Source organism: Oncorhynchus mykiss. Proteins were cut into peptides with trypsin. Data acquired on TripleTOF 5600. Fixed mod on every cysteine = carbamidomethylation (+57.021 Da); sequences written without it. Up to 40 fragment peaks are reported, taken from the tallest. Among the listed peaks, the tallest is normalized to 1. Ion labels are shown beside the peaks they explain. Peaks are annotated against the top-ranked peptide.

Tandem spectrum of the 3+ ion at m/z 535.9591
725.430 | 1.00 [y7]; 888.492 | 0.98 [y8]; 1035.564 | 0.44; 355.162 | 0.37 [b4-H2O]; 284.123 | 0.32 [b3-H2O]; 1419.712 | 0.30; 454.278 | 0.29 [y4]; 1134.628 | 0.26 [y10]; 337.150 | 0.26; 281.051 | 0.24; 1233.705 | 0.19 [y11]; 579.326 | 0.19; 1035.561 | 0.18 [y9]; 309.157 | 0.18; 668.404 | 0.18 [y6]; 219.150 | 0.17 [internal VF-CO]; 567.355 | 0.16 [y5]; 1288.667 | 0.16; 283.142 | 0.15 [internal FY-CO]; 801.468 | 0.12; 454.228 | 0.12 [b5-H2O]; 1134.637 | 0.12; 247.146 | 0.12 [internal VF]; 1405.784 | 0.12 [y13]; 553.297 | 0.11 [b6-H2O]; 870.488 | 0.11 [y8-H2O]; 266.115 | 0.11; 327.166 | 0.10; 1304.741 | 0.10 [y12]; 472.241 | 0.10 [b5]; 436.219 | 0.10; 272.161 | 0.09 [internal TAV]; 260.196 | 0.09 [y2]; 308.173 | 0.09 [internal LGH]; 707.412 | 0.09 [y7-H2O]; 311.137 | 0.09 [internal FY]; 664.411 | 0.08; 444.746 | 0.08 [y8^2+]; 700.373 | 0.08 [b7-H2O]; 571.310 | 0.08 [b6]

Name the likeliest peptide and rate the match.
1. EATAVVFYGTLGHIK (prob. 99%)